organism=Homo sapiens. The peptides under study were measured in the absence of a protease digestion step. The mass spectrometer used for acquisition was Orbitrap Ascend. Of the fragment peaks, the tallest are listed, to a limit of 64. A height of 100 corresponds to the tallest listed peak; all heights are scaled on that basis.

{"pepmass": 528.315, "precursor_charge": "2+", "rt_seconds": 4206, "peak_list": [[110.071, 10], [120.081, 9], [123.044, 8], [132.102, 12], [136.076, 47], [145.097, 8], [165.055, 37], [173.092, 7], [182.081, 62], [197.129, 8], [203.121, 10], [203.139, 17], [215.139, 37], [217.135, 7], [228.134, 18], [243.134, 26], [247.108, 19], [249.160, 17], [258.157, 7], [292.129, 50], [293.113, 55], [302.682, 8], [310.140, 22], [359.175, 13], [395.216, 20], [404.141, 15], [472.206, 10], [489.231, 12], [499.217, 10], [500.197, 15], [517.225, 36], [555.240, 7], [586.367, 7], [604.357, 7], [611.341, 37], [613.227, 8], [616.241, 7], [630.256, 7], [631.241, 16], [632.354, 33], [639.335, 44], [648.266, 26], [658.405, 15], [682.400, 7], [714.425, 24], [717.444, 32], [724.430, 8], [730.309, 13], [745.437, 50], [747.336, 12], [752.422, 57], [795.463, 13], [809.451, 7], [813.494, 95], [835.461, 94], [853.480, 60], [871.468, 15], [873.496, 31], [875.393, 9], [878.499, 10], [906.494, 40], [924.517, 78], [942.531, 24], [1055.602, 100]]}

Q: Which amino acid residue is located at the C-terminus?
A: That is leucine or isoleucine (L/I).

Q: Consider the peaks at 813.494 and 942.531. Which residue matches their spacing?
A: Measured gap 129.037 versus residue mass 129.043: a match to glutamate (E).

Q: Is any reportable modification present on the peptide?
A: No modifications to list.

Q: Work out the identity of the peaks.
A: 813.494: y7, 215.139: a2, 243.134: b2, 714.425: y6, 942.531: y8, 203.139: y2, 132.102: y1, 586.367: y5

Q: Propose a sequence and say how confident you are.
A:
1) LEVQRLNAL - 0.99
Likely also present: SSDNIMVQY [z=2] - 182.081: y1, 310.140: y2, 404.141: b4, 517.225: b5, 648.266: b6, 747.336: b7, 875.393: b8